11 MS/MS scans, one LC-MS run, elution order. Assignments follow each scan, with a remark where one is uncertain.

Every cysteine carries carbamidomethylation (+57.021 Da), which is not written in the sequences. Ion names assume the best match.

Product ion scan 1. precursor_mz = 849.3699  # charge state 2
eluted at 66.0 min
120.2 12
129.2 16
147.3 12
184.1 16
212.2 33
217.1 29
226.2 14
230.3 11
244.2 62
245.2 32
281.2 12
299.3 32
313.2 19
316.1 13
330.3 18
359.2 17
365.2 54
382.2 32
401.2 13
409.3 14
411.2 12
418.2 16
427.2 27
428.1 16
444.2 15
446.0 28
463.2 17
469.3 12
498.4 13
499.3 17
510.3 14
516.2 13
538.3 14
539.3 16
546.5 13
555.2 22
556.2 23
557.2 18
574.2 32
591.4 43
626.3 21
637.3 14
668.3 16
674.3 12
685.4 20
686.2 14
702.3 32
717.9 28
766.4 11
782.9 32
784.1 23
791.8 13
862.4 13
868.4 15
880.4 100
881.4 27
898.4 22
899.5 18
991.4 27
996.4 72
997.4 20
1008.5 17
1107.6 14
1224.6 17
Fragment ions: 129.2 (y1-H2O), 147.3 (y1), 217.1 (a2), 226.2 (y2-H2O), 244.2 (y2), 313.2 (y3-H3PO4), 359.2 (b3), 411.2 (y3), 418.2 (a4), 446.0 (b4), 556.2 (b5-H2O), 574.2 (b5), 626.3 (y6), 674.3 (a6), 685.4 (b6-NH3), 702.3 (b6), 898.4 (y10-H3PO4), 996.4 (y10), 997.4 (y10 M+1)
Sequence: FPNSQQPDSAGASS[Phospho]PK (confidence 0.90); or FPNSQQPDS[Phospho]AGASSPK (confidence 0.05)
Intensity explained: 33%; Bond coverage: 8 of 15; Organism: Saccharomyces cerevisiae; Residues whose order the peaks leave open: F1-N3, P7-A10, G11-S13

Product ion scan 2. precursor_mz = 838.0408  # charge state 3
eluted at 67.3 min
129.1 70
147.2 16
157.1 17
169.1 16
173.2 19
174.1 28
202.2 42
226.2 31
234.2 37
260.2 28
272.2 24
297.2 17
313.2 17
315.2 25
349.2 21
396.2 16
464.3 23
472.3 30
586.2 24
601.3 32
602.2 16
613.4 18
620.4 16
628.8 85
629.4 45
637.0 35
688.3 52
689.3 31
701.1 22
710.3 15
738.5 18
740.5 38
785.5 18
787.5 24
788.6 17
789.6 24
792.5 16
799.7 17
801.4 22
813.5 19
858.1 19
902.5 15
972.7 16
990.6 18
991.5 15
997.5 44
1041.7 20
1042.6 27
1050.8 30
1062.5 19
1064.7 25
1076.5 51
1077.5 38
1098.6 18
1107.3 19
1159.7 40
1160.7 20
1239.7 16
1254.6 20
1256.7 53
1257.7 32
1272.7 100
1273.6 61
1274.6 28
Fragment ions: 129.1 (y1-H2O), 147.2 (y1), 174.1 (a2), 202.2 (b2), 234.2 (y2), 297.2 (b3-H2O), 315.2 (b3), 349.2 (y3), 464.3 (y4), 586.2 (b6-H3PO4), 601.3 (y5), 602.2 (y5 M+1), 620.4 (b12-H3PO4²⁺), 637.0 (y12²⁺), 688.3 (y6), 701.1 (y13²⁺), 787.5 (y7), 789.6 (b22³⁺), 792.5 (y15-H2O²⁺), 801.4 (y15²⁺), 813.5 (b8-H3PO4), 858.1 (y16²⁺), 902.5 (y8), 972.7 (y18²⁺), 1050.8 (y20-H3PO4²⁺), 1076.5 (y10), 1077.5 (y10 M+1), 1107.3 (y21-H3PO4²⁺), 1239.7 (b12-H3PO4), 1254.6 (y12-H2O), 1272.7 (y12), 1273.6 (y12 M+1)
Sequence: NSLS[Phospho]SDNLSNKPVSSDVSHDDSK (confidence 0.55); or NSLSS[Phospho]DNLSNKPVSSDVSHDDSK (confidence 0.40)
Organism: Saccharomyces cerevisiae

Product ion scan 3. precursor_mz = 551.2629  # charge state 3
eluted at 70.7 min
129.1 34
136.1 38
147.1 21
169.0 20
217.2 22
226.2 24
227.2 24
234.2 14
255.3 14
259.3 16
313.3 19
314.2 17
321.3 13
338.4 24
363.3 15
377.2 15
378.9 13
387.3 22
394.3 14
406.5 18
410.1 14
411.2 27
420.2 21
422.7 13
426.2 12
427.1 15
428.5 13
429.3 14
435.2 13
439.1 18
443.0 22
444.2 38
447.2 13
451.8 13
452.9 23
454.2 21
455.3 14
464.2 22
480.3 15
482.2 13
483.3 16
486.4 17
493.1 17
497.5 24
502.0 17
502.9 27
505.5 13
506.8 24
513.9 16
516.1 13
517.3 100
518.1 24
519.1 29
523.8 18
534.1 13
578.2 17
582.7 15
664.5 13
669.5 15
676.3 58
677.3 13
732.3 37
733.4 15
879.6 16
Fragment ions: 387.3 (b7²⁺), 411.2 (b3), 420.2 (y4), 517.3 (y5), 518.1 (y5 M+1), 676.3 (b6), 677.3 (b6 M+1), 732.3 (y7), 733.4 (y7 M+1)
Sequence: SRS[Phospho]PPAPFSQPSTGR (confidence 0.75); or S[Phospho]RSPPAPFSQPSTGR (confidence 0.20)
Organism: Saccharomyces cerevisiae

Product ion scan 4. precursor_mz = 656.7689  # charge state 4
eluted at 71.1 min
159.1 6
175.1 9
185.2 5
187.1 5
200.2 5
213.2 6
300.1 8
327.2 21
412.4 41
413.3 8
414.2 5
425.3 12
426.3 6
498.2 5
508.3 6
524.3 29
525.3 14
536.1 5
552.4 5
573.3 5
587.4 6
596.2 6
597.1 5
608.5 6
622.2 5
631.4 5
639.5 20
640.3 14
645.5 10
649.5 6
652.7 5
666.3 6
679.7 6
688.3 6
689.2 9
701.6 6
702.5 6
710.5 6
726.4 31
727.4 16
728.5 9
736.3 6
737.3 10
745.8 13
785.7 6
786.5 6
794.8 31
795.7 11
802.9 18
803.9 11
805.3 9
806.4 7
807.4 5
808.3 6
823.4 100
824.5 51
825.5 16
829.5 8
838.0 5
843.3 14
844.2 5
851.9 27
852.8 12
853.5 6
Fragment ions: 159.1 (a2), 175.1 (y1), 187.1 (b2), 213.2 (y3²⁺), 412.4 (y7²⁺), 425.3 (y3), 524.3 (y4), 639.5 (y5), 688.3 (b13-H3PO4²⁺), 689.2 (b12²⁺), 726.4 (y6), 727.4 (y6 M+1), 737.3 (b13²⁺), 745.8 (b14-H3PO4²⁺), 794.8 (b14²⁺), 802.9 (b15-H3PO4²⁺), 823.4 (y7), 824.5 (y7 M+1), 851.9 (b15²⁺)
Sequence: DADSHSDNDHDS[Phospho]PDNVPSDVHLR (confidence 0.40); or DADS[Phospho]HSDNDHDSPDNVPSDVHLR (confidence 0.30); or DADSHS[Phospho]DNDHDSPDNVPSDVHLR (confidence 0.25)
Organism: Saccharomyces cerevisiae

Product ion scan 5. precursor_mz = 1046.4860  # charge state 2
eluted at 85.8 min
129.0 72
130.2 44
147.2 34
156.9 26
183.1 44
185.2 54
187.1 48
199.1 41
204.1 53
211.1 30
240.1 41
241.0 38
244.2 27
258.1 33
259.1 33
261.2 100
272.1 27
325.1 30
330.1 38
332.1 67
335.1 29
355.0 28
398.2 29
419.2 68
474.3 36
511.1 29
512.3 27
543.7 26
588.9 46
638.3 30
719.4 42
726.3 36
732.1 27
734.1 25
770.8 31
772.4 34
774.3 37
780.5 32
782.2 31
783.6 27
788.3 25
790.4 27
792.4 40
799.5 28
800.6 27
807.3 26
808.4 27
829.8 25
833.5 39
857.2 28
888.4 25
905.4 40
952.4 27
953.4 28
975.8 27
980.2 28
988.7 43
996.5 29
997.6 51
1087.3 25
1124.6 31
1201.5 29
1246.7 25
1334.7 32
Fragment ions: 147.2 (y1), 183.1 (b2-H3PO4), 204.1 (y2), 244.2 (y3-NH3), 261.2 (y3), 332.1 (y4), 419.2 (y5), 833.5 (y9), 996.5 (y10), 997.6 (p-H3PO4²⁺), 1124.6 (y11), 1334.7 (y13)
Sequence: LS[Phospho]SDSTSPIKYEADVSAGGK (confidence 0.45); or LSSDSTS[Phospho]PIKYEADVSAGGK (confidence 0.20); or LSS[Phospho]DSTSPIKYEADVSAGGK (confidence 0.15); or LSSDS[Phospho]TSPIKYEADVSAGGK (confidence 0.10)
Organism: Saccharomyces cerevisiae

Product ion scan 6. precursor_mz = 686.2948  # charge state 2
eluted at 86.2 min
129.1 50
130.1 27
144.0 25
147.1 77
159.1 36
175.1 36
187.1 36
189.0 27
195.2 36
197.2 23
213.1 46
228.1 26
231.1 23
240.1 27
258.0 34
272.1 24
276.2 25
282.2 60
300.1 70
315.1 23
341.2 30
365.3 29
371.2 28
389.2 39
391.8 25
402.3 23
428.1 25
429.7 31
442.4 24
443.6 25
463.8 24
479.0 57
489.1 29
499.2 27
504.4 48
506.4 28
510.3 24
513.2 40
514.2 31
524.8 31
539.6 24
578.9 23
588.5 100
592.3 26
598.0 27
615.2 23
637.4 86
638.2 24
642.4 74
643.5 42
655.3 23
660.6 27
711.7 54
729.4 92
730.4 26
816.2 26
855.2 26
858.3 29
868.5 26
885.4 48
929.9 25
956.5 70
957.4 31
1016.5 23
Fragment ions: 129.1 (y1-H2O), 144.0 (b1), 147.1 (y1), 213.1 (b2-H2O), 231.1 (b2), 276.2 (y2), 300.1 (b3-H2O), 365.3 (y6²⁺), 371.2 (b4-H2O), 389.2 (y3 or b4), 479.0 (y9-H3PO4²⁺), 504.4 (y4), 637.4 (p-H3PO4²⁺), 729.4 (y6), 730.4 (y6 M+1), 868.5 (b8), 885.4 (b9-H3PO4 or y8-H3PO4), 956.5 (y9-H3PO4), 957.4 (y9-H3PO4 M+1)
Sequence: [Acetyl]-TSSASS[Phospho]PQDLEK (confidence 0.45); or [Acetyl]-TSS[Phospho]ASSPQDLEK (confidence 0.30); or [Acetyl]-TSSAS[Phospho]SPQDLEK (confidence 0.20)
Organism: Saccharomyces cerevisiae

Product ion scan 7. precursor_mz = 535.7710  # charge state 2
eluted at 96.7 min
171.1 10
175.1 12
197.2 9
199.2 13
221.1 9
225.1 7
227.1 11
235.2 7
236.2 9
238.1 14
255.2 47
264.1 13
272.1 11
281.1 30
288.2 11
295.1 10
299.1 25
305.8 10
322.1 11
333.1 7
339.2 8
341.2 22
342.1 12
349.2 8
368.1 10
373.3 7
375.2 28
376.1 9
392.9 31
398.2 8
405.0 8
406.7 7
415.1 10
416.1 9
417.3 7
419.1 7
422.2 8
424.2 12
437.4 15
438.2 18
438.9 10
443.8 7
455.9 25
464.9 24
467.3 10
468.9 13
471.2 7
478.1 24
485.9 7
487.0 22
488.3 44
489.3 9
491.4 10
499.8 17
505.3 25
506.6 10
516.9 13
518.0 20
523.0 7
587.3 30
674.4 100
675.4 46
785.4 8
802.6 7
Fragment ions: 171.1 (b2-H3PO4), 175.1 (y1), 288.2 (y2), 299.1 (b3-H3PO4), 375.2 (y3), 376.1 (y3 M+1), 392.9 (y7-H2O²⁺), 471.2 (y4-NH3), 487.0 (p-H3PO4²⁺), 488.3 (y4), 489.3 (y4 M+1), 587.3 (y5), 674.4 (y6), 675.4 (y6 M+1), 802.6 (y7)
Sequence: S[Phospho]TQSVLSLR (confidence 0.75); or ST[Phospho]QSVLSLR (confidence 0.25)
Organism: Saccharomyces cerevisiae

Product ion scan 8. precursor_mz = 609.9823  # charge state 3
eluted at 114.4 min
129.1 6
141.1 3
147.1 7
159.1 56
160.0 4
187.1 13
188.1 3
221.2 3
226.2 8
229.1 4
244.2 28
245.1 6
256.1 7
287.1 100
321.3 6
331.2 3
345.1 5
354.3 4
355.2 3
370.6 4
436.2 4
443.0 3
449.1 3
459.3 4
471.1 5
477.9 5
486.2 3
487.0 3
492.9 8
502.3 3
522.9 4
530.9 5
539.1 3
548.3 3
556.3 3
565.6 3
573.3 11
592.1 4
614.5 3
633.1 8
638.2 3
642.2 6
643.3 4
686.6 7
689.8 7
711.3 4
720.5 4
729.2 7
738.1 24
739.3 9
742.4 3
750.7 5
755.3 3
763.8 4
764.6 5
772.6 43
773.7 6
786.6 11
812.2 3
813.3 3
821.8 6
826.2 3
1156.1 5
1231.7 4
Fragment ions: 147.1 (y1), 159.1 (a2), 187.1 (b2), 244.2 (y2), 256.1 (b3-H3PO4), 287.1 (y5²⁺), 345.1 (y3), 459.3 (y4), 522.9 (b9-H3PO4²⁺), 556.3 (y5-NH3), 573.3 (y5), 633.1 (y10²⁺), 738.1 (y12²⁺), 742.4 (b12²⁺), 772.6 (y13-H3PO4²⁺)
Sequence: SVS[Phospho]PIRFQFLNNTPK (confidence 0.99)
Intensity explained: 58%; Bond coverage: 8 of 14; Organism: Saccharomyces cerevisiae; Residues whose order the peaks leave open: S1-V2, P4-I5, R6-L10

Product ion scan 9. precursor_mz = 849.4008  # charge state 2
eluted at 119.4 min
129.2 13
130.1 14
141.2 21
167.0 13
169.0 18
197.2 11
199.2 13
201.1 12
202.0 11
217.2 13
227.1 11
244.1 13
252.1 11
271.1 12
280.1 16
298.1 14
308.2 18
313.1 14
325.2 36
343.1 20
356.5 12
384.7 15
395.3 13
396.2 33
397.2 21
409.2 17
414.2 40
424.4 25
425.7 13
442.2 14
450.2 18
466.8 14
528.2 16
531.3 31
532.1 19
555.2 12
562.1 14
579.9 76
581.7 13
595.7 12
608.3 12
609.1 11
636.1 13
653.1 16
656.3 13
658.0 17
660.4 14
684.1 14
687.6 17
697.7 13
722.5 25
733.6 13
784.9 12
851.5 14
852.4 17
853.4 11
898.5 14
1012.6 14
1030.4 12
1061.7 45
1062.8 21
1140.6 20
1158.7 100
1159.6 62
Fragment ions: 129.2 (y1-H2O), 130.1 (y1-NH3), 199.2 (b2-H2O), 217.2 (b2), 343.1 (b4-H3PO4), 409.2 (y3), 442.2 (b5-H3PO4), 531.3 (y9²⁺), 579.9 (y10²⁺), 851.5 (y7), 1061.7 (y9), 1062.8 (y9 M+1), 1158.7 (y10), 1159.6 (y10 M+1)
Sequence: ESGS[Phospho]VPPISQNLFDK (confidence 0.90); or ES[Phospho]GSVPPISQNLFDK (confidence 0.10)
Intensity explained: 36%; Bond coverage: 5 of 14; Organism: Saccharomyces cerevisiae; Residues whose order the peaks leave open: E1-S2, G3-V5, P7-I8, S9-L12, F13-K15

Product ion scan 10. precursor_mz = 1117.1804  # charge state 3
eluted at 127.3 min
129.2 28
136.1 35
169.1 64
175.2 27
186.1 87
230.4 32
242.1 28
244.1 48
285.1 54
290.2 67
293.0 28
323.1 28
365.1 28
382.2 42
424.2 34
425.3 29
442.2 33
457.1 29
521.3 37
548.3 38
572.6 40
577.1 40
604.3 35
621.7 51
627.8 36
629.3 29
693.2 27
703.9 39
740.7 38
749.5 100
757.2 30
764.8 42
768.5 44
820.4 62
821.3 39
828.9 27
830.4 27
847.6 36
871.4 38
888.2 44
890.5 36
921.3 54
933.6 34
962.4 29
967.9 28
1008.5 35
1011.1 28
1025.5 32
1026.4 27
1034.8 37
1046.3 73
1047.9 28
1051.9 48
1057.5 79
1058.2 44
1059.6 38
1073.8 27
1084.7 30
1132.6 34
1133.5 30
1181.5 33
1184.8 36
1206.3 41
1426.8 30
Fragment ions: 175.2 (y1), 186.1 (b2), 285.1 (b3), 290.2 (y2), 365.1 (b4-NH3), 382.2 (b4), 749.5 (y7), 820.4 (y8), 821.3 (y8 M+1), 921.3 (y9), 962.4 (b18²⁺), 1008.5 (y10), 1084.7 (b20²⁺), 1426.8 (y14)
Sequence: ANVPVPGSVTTVTQIY[Phospho]SEEDSSSTAGSSLDDR (confidence 0.15); or ANVPVPGSVTTVTQIYS[Phospho]EEDSSSTAGSSLDDR (confidence 0.10); or ANVPVPGS[Phospho]VTTVTQIYSEEDSSSTAGSSLDDR (confidence 0.10); or ANVPVPGSVTT[Phospho]VTQIYSEEDSSSTAGSSLDDR (confidence 0.10)

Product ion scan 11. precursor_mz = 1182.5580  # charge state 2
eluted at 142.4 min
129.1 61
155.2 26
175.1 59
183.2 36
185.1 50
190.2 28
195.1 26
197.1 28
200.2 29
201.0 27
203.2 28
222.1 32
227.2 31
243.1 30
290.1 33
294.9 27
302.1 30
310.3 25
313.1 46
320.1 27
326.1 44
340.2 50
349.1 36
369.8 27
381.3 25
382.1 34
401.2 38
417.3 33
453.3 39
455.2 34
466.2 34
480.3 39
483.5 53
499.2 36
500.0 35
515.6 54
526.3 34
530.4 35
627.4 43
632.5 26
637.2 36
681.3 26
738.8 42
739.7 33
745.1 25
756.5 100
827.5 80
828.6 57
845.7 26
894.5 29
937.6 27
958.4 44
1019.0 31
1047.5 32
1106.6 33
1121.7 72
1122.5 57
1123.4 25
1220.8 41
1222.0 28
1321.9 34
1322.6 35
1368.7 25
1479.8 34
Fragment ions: 175.1 (y1 or a2), 185.1 (b2-H2O), 203.2 (b2), 417.3 (y3), 530.4 (y4), 627.4 (b6-H3PO4), 756.5 (y6), 827.5 (y7), 958.4 (y8), 1121.7 (y9), 1220.8 (y10), 1321.9 (y11), 1479.8 (y13)
Sequence: TTLET[Phospho]VCGTTVYMAPELIER (confidence 0.65); or T[Phospho]TLETVCGTTVYMAPELIER (confidence 0.15); or TT[Phospho]LETVCGTTVYMAPELIER (confidence 0.15)
Organism: Saccharomyces cerevisiae

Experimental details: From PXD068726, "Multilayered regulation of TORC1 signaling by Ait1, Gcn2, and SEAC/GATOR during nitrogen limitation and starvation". Sample organism: Saccharomyces cerevisiae. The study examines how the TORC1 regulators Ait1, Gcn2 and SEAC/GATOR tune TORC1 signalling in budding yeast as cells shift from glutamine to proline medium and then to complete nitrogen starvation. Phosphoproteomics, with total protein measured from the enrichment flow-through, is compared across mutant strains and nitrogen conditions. The peptides result from digestion with trypsin. Spectra from Orbitrap Fusion Lumos. Fragment tolerance: 0.5 m/z.